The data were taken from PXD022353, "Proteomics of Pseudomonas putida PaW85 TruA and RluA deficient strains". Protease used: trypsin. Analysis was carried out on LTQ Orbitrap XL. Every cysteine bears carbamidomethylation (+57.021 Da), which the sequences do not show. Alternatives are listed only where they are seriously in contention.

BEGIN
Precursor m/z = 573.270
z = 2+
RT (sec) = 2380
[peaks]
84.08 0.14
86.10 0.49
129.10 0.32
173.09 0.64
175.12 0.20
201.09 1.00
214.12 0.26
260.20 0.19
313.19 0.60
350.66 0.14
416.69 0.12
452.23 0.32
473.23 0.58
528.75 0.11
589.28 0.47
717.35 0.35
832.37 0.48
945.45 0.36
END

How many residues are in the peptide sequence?
Its length is 9 residues.

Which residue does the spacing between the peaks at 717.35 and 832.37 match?
The residue matching the gap of 115.02 is aspartate (D), residue mass 115.03.

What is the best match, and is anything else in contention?
AELDQHNYR, probability 0.99

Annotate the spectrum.
175.12 (y1) | 452.23 (y3) | 589.28 (y4) | 717.35 (y5) | 832.37 (y6) | 416.69 (y6++) | 945.45 (y7) | 473.23 (y7++) | 201.09 (b2) | 350.66 (y5-NH3++) | 528.75 (y8-H2O++) | 173.09 (a2) | 86.10 (L/I immonium)